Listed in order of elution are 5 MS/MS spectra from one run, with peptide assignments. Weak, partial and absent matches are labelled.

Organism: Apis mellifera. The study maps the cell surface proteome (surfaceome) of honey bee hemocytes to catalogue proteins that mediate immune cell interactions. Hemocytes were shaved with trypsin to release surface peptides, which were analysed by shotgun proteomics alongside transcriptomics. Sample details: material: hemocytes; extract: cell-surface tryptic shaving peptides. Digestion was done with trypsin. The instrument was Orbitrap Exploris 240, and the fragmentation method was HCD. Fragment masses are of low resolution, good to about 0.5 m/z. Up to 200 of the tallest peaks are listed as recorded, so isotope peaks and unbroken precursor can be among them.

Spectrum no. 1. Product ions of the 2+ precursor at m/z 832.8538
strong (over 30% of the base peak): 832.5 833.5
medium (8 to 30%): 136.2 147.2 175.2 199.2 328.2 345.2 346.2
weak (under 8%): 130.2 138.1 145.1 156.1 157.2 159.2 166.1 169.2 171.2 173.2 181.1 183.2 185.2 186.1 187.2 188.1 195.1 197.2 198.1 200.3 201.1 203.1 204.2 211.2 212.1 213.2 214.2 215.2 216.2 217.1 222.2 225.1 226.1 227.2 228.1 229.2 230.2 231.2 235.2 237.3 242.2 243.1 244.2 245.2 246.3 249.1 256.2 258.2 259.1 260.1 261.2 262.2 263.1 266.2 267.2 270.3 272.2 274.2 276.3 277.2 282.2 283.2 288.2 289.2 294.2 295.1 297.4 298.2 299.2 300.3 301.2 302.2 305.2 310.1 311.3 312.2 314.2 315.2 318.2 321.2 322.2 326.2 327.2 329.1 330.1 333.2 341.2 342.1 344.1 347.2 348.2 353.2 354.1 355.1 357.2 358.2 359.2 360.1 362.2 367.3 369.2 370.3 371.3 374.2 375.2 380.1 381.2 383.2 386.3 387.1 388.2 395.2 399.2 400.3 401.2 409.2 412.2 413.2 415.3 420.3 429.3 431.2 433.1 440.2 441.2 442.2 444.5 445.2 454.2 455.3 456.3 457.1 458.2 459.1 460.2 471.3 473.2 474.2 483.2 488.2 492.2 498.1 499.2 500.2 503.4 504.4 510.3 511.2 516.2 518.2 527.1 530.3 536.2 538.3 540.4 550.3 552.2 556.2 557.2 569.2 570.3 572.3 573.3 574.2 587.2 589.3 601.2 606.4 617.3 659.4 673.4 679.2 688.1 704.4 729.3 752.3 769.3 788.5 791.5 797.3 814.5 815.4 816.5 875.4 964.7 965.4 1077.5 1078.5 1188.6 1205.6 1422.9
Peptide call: ESEIQSDSDYYAEK isolated at M+1, 0.99
Protein match: Uncharacterized protein LOC725540 (725540, A0A7M7G844) | Order taken from the database: E1-S2, S6-D7, Y11-A12
Interpreted peaks:
136.2: Y immonium
147.2: y1
217.1: b2
276.3: y2
318.2: a3
328.2: b3-H2O
346.2: b3
441.2: b4-H2O
459.1: b4
510.3: y4
511.2: y4+i
569.2: b5-H2O
570.3: b5-NH3
587.2: b5
673.4: y5
788.5: y6
875.4: y7
1077.5: y9
1205.6: y10

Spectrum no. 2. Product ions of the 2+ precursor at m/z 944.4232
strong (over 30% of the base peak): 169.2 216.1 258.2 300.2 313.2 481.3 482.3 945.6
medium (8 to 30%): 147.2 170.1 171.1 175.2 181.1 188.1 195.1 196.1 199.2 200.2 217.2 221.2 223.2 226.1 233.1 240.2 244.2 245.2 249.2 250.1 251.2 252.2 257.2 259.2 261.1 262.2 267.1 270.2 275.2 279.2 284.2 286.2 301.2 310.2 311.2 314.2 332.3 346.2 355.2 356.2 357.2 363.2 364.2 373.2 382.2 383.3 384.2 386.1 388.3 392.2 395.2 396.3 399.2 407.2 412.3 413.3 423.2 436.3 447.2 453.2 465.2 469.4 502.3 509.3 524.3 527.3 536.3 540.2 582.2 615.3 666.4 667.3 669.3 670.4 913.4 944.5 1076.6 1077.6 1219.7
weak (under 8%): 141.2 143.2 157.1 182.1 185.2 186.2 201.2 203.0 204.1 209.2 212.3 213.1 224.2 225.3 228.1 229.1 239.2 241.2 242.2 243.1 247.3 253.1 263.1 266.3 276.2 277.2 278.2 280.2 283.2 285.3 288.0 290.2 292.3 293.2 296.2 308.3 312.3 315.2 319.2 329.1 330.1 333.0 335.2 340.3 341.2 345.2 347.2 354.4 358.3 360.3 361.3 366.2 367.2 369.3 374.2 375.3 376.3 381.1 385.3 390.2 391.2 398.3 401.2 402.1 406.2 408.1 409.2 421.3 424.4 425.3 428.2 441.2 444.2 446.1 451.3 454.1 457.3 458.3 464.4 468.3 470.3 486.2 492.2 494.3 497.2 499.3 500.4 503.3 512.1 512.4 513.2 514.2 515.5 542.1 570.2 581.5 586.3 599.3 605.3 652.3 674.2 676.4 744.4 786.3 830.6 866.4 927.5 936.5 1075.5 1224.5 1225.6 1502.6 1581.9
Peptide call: MEAAHEDQYFYNLQK isolated at M+1, 0.90
Protein match: Regulatory protein zeste (LOC409090, A0A7M7IMA3) | Order taken from the database: M1-E2, A4-H5, D7-Y9, F10-Y11
Interpreted peaks:
147.2: y1
233.1: a2
257.2: y2-H2O
258.2: y2-NH3
261.1: b2
275.2: y2
332.3: b3
388.3: y3
502.3: y4
503.3: y4+i
540.2: b5
669.3: b6
1075.5: b9

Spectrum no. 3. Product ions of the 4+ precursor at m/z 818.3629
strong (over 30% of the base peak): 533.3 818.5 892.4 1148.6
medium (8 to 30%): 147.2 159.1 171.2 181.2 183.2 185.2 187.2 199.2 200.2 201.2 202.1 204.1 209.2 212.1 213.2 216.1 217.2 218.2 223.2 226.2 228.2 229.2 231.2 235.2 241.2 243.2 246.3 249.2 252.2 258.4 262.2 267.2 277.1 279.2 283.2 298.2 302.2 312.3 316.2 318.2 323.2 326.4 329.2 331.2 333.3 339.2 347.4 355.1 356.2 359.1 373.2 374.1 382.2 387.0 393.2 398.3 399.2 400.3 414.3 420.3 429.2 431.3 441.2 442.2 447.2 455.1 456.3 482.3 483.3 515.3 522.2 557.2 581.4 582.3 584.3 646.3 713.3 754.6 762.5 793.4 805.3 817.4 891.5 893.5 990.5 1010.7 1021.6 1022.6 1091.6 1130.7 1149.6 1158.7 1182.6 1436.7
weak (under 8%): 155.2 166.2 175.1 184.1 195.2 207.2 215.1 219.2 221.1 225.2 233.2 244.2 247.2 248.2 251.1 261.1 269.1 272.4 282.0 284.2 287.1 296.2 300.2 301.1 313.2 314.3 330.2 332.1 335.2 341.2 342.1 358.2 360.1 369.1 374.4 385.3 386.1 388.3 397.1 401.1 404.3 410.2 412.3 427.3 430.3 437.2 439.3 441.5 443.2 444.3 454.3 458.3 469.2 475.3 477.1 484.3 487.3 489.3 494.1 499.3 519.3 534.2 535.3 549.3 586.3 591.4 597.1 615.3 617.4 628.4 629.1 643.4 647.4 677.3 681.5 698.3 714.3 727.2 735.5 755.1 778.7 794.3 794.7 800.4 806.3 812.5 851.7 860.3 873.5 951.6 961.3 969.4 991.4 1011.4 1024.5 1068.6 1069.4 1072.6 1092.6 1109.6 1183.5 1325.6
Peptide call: EPNSEEHYVN[Deamidated]SQHNPAYDHEVFLGEEAK, 0.40; else EPNSEEHYVNSQHN[Deamidated]PAYDHEVFLGEEAK, 0.35; else EPNSEEHYVNSQ[Deamidated]HNPAYDHEVFLGEEAK, 0.10; else EPNSEEHYVNSQHNPAYDHEVFLGEEAK isolated at M+1, 0.05
Protein match: Reticulocalbin-3 (411647, A0A7M7R8D8)
Interpreted peaks under the best match:
147.2: y1
199.2: a2
209.2: b2-H2O
218.2: y2
267.2: y5^2
323.2: b3-H2O
341.2: b3
410.2: b4-H2O
458.3: y4-H2O
515.3: y5-H2O
533.3: y5
534.2: y5+i
557.2: b5
646.3: y6
647.4: y6+i
793.4: y7
794.3: y7+i
892.4: y8
893.5: y8+i
969.4: b8-NH3
1021.6: y9
1022.6: y9+i
1158.7: y10
1436.7: y12

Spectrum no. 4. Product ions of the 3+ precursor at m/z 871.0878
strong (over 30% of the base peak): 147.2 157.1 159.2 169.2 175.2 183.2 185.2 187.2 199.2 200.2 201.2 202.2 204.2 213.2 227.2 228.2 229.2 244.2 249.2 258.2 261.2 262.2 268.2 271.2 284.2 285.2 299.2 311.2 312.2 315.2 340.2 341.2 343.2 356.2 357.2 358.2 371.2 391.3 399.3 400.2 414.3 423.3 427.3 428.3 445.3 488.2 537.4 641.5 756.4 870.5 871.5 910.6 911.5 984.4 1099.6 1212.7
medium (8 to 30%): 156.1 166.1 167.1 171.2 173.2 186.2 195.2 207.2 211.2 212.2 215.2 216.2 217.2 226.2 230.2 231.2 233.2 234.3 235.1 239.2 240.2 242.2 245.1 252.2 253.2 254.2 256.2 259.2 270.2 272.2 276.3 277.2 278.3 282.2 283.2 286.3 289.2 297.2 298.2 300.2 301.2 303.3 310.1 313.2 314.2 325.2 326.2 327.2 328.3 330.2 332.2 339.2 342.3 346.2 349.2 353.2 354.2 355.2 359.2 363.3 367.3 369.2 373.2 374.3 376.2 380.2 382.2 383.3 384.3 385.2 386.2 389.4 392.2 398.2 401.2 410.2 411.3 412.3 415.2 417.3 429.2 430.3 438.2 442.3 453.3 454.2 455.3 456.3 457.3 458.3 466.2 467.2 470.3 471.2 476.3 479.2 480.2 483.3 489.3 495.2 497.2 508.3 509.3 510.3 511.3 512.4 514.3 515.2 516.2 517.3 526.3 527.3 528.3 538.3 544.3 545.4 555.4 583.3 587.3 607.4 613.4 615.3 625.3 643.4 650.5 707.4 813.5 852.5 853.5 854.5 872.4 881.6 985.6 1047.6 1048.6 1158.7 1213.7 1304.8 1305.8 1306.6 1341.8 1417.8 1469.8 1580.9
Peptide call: VSVQPEEASTLQELDIDDLESHR isolated at M+1, 0.98
Protein match: Anion exchange protein (LOC725581, A0A7M7SR35) | Order taken from the database: V1-S2, V3-Q4, P5-L11, I16-D17
Interpreted peaks:
159.2: a2
175.2: y1
187.2: b2
258.2: a3
312.2: y2
399.3: y3
414.3: b4
511.3: b5 or y4-NH3
528.3: y4
641.5: y5
756.4: y6
984.4: y8
1099.6: y9
1212.7: y10
1213.7: y10+i
1341.8: y11
1469.8: y12

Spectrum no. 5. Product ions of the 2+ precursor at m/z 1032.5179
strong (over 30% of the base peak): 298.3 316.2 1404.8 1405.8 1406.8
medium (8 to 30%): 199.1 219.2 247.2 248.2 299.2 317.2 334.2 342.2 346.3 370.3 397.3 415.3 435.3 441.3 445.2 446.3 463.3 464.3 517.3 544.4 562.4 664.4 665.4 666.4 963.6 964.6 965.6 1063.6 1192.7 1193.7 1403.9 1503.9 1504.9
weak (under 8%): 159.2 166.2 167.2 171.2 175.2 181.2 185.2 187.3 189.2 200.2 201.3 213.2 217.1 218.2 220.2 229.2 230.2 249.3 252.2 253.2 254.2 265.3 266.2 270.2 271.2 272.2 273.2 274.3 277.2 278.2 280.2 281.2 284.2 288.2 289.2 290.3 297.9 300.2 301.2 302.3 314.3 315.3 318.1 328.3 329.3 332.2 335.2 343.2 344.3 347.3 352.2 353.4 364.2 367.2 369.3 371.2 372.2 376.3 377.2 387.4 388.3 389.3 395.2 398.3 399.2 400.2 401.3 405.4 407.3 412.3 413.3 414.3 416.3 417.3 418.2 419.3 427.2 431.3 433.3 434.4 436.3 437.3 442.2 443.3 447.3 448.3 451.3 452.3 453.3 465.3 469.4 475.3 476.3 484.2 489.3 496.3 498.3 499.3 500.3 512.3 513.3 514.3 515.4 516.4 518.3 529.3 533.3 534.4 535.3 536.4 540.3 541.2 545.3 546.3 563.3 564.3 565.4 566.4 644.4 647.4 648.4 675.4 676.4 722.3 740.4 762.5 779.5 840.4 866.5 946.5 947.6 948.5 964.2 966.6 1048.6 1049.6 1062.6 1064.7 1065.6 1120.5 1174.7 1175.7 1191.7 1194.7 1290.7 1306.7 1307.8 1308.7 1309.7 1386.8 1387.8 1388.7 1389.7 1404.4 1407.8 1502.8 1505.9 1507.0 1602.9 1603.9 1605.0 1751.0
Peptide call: ESVFVVPDEVPSDVLYNR, 0.99
Protein match: Hexamerin 70b (Hex70b, Q6J4Q1) | Order taken from the database: E1-S2, P11-D13
Interpreted peaks:
175.2: y1
199.1: b2-H2O
217.1: b2
271.2: y2-H2O
289.2: y2
298.3: b3-H2O
316.2: b3
435.3: a4
445.2: b4-H2O
452.3: y3
463.3: b4
534.4: a5
544.4: b5-H2O
562.4: b5
565.4: y4
664.4: y5
963.6: y8
1062.6: y9
1174.7: y10-NH3
1175.7: y10-NH3+i
1191.7: y10
1306.7: y11
1386.8: y12-NH3
1403.9: y12
1502.8: y13